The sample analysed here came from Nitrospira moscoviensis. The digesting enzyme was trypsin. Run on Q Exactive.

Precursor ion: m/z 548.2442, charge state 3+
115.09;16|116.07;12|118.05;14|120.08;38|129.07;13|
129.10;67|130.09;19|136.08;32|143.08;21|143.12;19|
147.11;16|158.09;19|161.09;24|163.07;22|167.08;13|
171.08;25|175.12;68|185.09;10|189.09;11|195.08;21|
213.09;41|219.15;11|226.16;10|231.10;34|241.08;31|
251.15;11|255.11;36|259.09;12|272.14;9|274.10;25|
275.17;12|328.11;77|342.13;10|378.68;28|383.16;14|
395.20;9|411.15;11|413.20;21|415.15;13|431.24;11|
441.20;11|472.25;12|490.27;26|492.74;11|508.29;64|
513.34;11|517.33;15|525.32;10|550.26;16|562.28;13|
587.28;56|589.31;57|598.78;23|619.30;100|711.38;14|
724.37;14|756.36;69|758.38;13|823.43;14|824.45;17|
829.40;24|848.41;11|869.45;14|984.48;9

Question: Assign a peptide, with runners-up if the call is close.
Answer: EETSPDDIHGMNAAR
Confidence: 99%

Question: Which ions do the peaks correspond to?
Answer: 619.30 [y6], 328.11 [int PDD], 756.36 [y7], 175.12 [y1], 231.10 [a2], 241.08 [b2-H2O], 378.68 [y7++], 598.78 [y11++], 158.09 [y1-NH3], 869.45 [y8], 562.28 [y5], 415.15 [int SPDD], 259.09 [b2], 431.24 [y4], 441.20 [int PDDI], 492.74 [y9++], 342.13 [b3-H2O]
Likely co-fragmented peptide: DRVTDIGYR, charge 2, m/z 547.78; its peaks: 272.14 [b2], 395.20 [y3], 472.25 [b4], 508.29 [y4], 587.28 [b5], 724.37 [y6], 823.43 [y7]